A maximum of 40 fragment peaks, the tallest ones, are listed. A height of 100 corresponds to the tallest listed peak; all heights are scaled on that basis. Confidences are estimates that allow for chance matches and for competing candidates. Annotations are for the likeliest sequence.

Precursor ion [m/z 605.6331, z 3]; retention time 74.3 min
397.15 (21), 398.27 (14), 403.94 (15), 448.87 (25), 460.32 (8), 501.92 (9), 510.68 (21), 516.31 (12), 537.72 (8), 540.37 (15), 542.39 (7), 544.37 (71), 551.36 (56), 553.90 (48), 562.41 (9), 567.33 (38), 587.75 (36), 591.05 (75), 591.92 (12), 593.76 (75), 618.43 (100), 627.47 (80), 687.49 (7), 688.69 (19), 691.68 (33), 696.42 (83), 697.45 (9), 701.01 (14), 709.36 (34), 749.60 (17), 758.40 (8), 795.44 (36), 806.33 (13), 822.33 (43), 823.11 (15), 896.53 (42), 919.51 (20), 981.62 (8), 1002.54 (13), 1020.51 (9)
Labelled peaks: 567.33 is y4; 696.42 is y5 +E; 795.44 is y6 +V; 896.53 is y7 +T; 448.87 is y7²⁺; 553.90 is y9²⁺ +PL; 627.47 is y10²⁺ +F; 701.01 is y11²⁺ +F; 758.40 is y12²⁺ +D; 562.41 is b5; 709.36 is b6 +F; 806.33 is b7 +P; 403.94 is b7²⁺; 919.51 is b8 +L; 460.32 is b8²⁺; 1020.51 is b9 +T; 510.68 is b9²⁺; 749.60 is y12-H2O²⁺; 397.15 is b4-H2O; 1002.54 is b9-H2O; 501.92 is b9-H2O²⁺; 551.36 is b10-H2O²⁺; 697.45 is y5 iso1
Top hit: EGIDFFPLTVEYQEK
Reliability: almost certain
Formula: C85H123N17O27; Calculated monoisotopic mass: 1813.8774 Da; Mass error: +0.0 ppm; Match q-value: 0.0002

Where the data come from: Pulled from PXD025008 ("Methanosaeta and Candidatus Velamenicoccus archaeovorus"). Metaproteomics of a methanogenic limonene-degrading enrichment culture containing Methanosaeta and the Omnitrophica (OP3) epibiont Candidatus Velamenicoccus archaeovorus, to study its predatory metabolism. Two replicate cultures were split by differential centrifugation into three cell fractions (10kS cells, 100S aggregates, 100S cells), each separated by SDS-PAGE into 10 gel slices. Differential ultracentrifugation (10 000 S and 100 S), protein extraction, SDS-PAGE with 10 slices per lane, in-gel trypsin digestion, C18 ZipTip cleanup, Easy-nLC II nano-HPLC with LTQ Orbitrap Velos MS/MS. Proteolysis: trypsin. These are CID spectra acquired on LTQ Orbitrap Velos. Low-resolution MS/MS; allow 0.5 m/z on fragment masses.